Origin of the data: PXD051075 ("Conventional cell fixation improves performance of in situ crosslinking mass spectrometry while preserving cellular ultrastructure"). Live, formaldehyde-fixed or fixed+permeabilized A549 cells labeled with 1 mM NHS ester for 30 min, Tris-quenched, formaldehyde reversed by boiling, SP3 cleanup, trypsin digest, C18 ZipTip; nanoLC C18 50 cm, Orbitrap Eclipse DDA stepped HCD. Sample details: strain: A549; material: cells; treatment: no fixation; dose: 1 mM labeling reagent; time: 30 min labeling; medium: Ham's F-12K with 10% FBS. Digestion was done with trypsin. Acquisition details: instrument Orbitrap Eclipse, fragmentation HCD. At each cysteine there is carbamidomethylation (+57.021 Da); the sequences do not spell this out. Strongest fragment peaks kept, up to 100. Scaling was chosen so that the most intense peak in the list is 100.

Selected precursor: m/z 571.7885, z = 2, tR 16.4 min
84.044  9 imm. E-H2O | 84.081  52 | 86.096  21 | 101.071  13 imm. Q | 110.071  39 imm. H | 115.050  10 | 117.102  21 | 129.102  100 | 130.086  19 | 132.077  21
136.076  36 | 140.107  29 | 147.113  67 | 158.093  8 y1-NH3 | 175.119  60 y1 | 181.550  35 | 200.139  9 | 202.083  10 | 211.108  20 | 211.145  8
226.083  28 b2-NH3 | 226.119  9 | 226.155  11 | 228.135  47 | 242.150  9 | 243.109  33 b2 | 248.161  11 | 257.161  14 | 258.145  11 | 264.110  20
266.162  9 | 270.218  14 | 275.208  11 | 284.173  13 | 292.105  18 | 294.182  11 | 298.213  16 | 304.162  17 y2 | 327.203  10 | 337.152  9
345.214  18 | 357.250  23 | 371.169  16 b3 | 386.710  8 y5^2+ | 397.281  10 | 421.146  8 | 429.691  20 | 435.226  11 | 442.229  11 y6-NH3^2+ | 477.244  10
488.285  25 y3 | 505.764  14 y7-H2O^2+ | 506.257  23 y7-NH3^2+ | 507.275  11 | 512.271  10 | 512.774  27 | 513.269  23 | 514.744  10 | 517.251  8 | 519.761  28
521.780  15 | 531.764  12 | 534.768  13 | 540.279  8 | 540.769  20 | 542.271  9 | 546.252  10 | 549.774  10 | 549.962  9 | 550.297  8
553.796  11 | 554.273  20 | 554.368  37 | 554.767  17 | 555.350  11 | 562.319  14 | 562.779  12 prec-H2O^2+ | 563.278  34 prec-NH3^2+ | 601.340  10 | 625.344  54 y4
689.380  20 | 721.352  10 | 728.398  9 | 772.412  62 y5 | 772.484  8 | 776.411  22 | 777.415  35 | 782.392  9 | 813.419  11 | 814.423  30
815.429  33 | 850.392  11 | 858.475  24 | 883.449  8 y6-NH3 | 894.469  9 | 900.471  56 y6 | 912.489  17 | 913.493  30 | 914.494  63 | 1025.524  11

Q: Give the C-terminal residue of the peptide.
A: Arginine, written R.

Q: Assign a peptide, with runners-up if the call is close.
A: NQQFHK[Propionyl]ER
Estimated probability: 90%

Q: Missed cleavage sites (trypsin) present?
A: Zero missed sites.

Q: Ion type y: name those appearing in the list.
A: y1, y2, y3, y4, y5 and y6.

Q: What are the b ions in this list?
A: b2 and b3.